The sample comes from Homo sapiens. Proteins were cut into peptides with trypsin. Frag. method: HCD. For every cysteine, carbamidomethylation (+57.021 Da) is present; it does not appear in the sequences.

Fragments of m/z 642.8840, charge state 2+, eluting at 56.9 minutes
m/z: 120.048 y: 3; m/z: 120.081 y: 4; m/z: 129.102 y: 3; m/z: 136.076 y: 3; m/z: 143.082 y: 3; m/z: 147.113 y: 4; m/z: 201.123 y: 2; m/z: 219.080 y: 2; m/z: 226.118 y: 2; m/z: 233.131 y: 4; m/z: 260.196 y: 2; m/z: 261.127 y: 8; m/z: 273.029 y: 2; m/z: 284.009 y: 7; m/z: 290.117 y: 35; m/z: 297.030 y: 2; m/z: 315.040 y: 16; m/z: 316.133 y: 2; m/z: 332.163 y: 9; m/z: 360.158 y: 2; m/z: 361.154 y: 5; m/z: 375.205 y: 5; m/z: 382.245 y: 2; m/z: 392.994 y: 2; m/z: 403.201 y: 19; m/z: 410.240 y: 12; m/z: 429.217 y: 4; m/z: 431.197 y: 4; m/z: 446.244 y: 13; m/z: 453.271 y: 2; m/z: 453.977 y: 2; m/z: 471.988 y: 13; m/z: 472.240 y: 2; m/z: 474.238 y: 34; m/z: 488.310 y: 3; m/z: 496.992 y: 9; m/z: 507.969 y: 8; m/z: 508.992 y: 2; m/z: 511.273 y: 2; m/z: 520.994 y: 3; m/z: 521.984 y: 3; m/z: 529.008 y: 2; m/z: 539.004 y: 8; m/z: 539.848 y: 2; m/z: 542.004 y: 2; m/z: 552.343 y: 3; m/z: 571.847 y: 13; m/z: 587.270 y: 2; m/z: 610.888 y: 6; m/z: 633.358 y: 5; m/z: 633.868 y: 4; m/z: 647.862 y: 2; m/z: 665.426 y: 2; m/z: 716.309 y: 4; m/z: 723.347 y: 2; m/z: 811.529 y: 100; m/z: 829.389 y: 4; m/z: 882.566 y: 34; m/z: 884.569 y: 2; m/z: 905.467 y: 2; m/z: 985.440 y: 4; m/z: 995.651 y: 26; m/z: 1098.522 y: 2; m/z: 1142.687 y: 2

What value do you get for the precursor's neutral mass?
The neutral mass is 1283.753 Da, from (m/z − 1.00728) × 2.

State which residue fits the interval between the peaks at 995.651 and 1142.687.
The spacing comes out at 147.036. That corresponds to methionine (M) with oxidation, residue mass 147.035.

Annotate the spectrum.
y7 (811.53); b3 (290.12); b5 (474.24); y8 (882.57); y9 (995.65); b4 (403.20); y10(2+) (571.85); a5 (446.24); b5-CH4SO (410.24); internal AM[Oxidation]L (332.16); internal M[Oxidation]L (261.13); p-CH4SO(2+) (610.89); a4 (375.21); internal M[Oxidation]LAP (429.22); y1 (147.11); internal M[Oxidation]L-CO (233.13); internal PLLEV (552.34); y4 (488.31); y1-H2O (129.10); b2 (143.08); internal PLLE (453.27); internal PLLEVI (665.43); y10 (1142.69); internal AM[Oxidation] (219.08); b3-CH4SO (226.12); y2 (260.20); y10-CH4SO(2+) (539.85)

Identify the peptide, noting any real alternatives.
{"AAM[Oxidation]LAPLLEVIK": "very high, 99%"}

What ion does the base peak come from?
At m/z 811.529: y7, corresponding to the last 7 residues (PLLEVIK), charge 1+.

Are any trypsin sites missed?
None present.